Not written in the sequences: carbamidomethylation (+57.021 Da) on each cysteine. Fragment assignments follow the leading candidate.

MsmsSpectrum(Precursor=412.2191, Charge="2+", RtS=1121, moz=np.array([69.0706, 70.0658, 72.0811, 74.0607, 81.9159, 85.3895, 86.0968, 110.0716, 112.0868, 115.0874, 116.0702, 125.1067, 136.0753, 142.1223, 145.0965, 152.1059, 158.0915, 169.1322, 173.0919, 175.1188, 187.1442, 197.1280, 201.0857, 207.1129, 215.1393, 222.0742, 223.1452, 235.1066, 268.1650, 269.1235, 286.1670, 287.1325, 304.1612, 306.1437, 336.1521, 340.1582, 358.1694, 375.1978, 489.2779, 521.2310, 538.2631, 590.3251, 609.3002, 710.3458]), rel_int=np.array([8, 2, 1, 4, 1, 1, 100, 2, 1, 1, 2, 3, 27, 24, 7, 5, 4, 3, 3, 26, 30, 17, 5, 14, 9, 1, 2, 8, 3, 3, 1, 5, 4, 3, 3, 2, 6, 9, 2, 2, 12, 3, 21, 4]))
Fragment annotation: 175.12 is y1 +R, 304.16 is y2 +E, 375.20 is y3 +A, 538.26 is y4 +Y, 609.30 is y5 +A, 710.35 is y6 +T, 215.14 is b2 +IT, 158.09 is y1-NH3, 287.13 is y2-NH3, 358.17 is y3-NH3, 521.23 is y4-NH3, 197.13 is b2-H2O, 268.17 is b3-H2O, 187.14 is a2, 145.10 is internal TA-CO, 173.09 is internal TA, 201.09 is internal AE, 207.11 is internal AY-CO, 235.11 is internal AY, 306.14 is internal AYA, 336.15 is internal TAY, 74.06 is imm(T), 86.10 is imm(L/I), 112.09 is imm(R-NH3), 136.08 is imm(Y)
Top candidate: ITAYAER
Confidence: almost certain, 99%
Calculated mass: 822.4236 Da | Precursor mass error: +0.1 ppm | Matched intensity: 83% | From protein: Leucine--tRNA ligase (leuS, Q04MJ2) | Protein positions: 196-202 | Precursor neutral mass: 822.424 Da | Order taken from the database: none

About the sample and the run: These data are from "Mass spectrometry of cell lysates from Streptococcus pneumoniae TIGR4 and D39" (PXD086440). Species in the dataset: Streptococcus pneumoniae TIGR4 and Streptococcus pneumoniae D39. Conditions of this sample: strain: D39; genotype: wild type; material: cell lysate; extract: size-exclusion fractions 4-5, >10 kDa, SDS-PAGE band. Digest: trypsin. MS used: Q Exactive HF.